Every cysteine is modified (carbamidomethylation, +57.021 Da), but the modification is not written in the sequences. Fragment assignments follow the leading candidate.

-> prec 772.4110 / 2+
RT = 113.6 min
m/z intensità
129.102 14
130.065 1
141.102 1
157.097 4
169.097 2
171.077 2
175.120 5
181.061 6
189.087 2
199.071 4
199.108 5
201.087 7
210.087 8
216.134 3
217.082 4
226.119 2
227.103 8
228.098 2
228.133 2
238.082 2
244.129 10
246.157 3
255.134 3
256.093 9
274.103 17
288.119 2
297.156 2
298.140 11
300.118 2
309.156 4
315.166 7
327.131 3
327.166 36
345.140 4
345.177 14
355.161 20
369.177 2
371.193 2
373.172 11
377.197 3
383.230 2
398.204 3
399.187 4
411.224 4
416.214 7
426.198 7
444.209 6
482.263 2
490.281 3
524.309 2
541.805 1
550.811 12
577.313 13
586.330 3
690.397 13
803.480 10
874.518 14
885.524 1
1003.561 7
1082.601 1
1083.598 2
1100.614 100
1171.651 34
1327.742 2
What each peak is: 129.102 = int. GV-CO, 141.102 = int. AP-CO, 157.097 = int. GV, 169.097 = int. AP, 175.120 = y1, 189.087 = a2, 199.071 = b2-H2O, 199.108 = int. PE-CO, 201.087 = int. EA, 217.082 = b2, 226.119 = int. SGV-H2O, 227.103 = int. PE, 228.133 = int. GVA, 244.129 = int. SGV, 246.157 = y2, 256.093 = b3-H2O, 274.103 = b3, 298.140 = int. APE, 315.166 = int. SGVA, 345.177 = a4, 355.161 = b4-H2O, 369.177 = int. APEA, 373.172 = b4, 377.197 = y3, 411.224 = int. PEAL, 416.214 = a5, 426.198 = b5-H2O, 444.209 = b5, 490.281 = y4, 524.309 = int. PEALL, 541.805 = y10-H2O(2+), 550.811 = y10(2+), 577.313 = y5, 586.330 = y11(2+), 690.397 = y6, 803.480 = y7, 874.518 = y8, 1003.561 = y9, 1082.601 = y10-H2O, 1083.598 = y10-H2O M+1, 1100.614 = y10, 1171.651 = y11, 1327.742 = y13
Candidate: ESGVAPEALLSLMAR
Probability correct: 0.99
PTMs: none
Molecular formula: C66H114N18O22S
Monoisotopic mass: 1542.8076 Da
Precursor mass error: -0.1 ppm
Backbone bonds with an ion: 13 of 14
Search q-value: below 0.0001
Organism: Paracoccus denitrificans
Measured neutral mass: 1542.807 Da
Residues the ladder does not order: E1-S2

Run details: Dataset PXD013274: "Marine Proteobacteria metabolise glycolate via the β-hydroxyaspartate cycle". organism=Paracoccus denitrificans PD1222. Experimental condition: strain: PD1222; material: cells; time: mid-exponential phase; extract: SDS lysate, tryptic peptides (SP3). Cleavage enzyme: trypsin. Instrument = Q Exactive.